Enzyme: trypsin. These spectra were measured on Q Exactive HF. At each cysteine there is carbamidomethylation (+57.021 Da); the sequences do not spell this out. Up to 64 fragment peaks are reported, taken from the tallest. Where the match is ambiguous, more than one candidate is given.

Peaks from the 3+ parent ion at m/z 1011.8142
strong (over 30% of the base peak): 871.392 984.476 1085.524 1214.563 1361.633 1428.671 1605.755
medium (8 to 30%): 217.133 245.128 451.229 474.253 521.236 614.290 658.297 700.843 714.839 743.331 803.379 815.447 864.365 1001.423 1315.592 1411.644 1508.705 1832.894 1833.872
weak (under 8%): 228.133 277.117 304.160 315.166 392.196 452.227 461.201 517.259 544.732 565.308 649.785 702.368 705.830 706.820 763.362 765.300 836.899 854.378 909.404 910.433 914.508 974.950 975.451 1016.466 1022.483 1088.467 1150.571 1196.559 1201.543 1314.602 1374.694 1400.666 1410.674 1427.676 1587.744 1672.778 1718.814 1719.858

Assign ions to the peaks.
y2 = 304.160; y3 = 451.229; y4 = 614.290; y5 = 743.331; y6 = 871.392; y7 = 984.476; y8 = 1085.524; y9 = 1214.563; y10 = 1361.633; y11 = 1508.705; y12 = 1605.755; y12++ = 803.379; y14 = 1832.894; b4 = 521.236; b6 = 765.300; b7 = 864.365; b8 = 1001.423; b9 = 1088.467; b9++ = 544.732; b10 = 1201.543; b11 = 1315.592; b11++ = 658.297; b12 = 1428.671; b12++ = 714.839; b13++ = 763.362; b14 = 1672.778; b14++ = 836.899; b15++ = 910.433; b16++ = 974.950; y9-H2O = 1196.559; y12-H2O = 1587.744; b11-NH3++ = 649.785; b12-H2O = 1410.674; b12-NH3 = 1411.644; b12-H2O++ = 705.830; b17-H2O++ = 1016.466; int(PF-CO) = 217.133; int(IN) = 228.133; int(PF) = 245.128; int(FE) = 277.117; int(SIN) = 315.166; int(PFF) = 392.196; int(HSIN) = 452.227; b16++ iso1 = 975.451

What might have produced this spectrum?
YDKNQ[Deamidated]DVHSINLPFFETLQEYFER 0.85 or YDKN[Deamidated]QDVHSINLPFFETLQEYFER 0.10
The fragments leave the site open.

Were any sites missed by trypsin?
Count: 1. Location: after K3.